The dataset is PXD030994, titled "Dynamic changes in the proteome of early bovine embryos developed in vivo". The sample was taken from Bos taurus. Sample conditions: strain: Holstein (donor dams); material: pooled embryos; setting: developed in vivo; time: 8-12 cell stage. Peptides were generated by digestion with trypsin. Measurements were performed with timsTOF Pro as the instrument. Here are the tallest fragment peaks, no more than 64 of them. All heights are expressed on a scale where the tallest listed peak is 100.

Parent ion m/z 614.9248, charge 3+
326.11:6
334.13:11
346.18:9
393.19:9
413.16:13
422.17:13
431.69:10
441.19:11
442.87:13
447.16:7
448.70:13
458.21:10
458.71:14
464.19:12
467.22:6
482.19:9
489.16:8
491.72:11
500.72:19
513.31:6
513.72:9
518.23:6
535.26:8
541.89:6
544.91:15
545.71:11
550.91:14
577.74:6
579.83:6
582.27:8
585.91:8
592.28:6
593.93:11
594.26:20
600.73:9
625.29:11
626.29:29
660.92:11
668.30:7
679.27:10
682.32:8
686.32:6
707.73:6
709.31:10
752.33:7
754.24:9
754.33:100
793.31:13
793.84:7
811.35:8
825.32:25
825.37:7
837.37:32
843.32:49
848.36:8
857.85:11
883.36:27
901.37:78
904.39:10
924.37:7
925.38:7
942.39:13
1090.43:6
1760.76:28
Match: EQSHVM[Oxidation]DVM[Oxidation]EDSFTR, probable
PTMs: oxidation on M6 and oxidation on M9 | Formula: C74H115N21O30S2 | Theoretical neutral mass: 1841.7560 Da | Precursor error: -1.9 ppm | Share of listed intensity explained: 44% | Bonds covered: 4 of 14
Matched peaks: 413.16 [b7-18(2+)] | 464.19 [b4-18] | 491.72 [y8-18(2+)] | 500.72 [y8(2+)] | 600.73 [b10-18(2+)] | 625.29 [y5] | 754.33 [y6] | 825.32 [b7-18] | 837.37 [y7-64] | 843.32 [b7] | 883.36 [y7-18] | 901.37 [y7] | 942.39 [b8]